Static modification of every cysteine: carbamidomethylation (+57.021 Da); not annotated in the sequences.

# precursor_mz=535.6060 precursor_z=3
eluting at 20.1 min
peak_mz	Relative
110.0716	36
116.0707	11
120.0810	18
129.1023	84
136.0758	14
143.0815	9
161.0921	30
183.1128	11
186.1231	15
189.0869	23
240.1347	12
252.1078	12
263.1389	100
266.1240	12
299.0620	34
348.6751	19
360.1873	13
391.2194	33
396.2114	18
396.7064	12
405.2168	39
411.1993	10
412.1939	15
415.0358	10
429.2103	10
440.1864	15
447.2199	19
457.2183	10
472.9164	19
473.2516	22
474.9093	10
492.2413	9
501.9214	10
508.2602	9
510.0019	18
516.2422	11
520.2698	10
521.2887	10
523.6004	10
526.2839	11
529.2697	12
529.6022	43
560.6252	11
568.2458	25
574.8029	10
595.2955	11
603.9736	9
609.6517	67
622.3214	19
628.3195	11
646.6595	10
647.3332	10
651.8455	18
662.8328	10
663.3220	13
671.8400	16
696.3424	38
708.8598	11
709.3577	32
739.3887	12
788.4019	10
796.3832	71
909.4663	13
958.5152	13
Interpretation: TSNHQKISSGKSSPF
P(correct): 0.99
Modifications: none
Chemical formula: C68H109N21O24
Calculated monoisotopic mass: 1603.7954 Da
Bonds covered: 11 of 14
Protein match: Caveolae-associated protein 2 (CAVIN2, O95810)
Neutral mass: 1603.796 Da
Order not fixed by the main ion series: G10-S12, P14-F15
Matched peaks: {"Imm-H": 110.0716, "Imm-F": 120.0810, "a2+": 161.0921, "internal GK": 186.1231, "b2+": 189.0869, "internal NH": 252.1078, "y2+": 263.1389, "internal HQ": 266.1240, "b6++": 348.6751, "internal SSGK": 360.1873, "b7-H2O++": 396.2114, "b7-NH3++": 396.7064, "b7++": 405.2168, "a4+": 412.1939, "b4+": 440.1864, "b9++": 492.2413, "y14+++": 501.9214, "internal NHQK": 508.2602, "precursor-H2O+++": 529.6022, "b5+": 568.2458, "y11-NH3++": 574.8029, "y6+": 622.3214, "b12++": 628.3195, "y12++": 651.8455, "b13-H2O++": 662.8328, "b13-NH3++": 663.3220, "b13++": 671.8400, "b6+": 696.3424, "y13++": 708.8598, "y7+": 709.3577, "y8+": 796.3832, "y9+": 909.4663}

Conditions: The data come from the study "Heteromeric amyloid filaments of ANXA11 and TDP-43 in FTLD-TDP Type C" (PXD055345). Source species: Homo sapiens. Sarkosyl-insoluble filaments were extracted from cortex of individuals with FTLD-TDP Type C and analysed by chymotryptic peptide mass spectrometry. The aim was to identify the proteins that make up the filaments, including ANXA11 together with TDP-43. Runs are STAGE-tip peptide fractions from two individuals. Sarkosyl-insoluble filaments, HFIP disassembly, urea, reduction/alkylation, chymotrypsin digestion, STAGE-tip fractionation (5-60% MeCN), nanoLC C18, Q Exactive Plus, DDA top15. Proteolysis was carried out with chymotrypsin. MS instrument: Q Exactive Plus | fragmentation: HCD.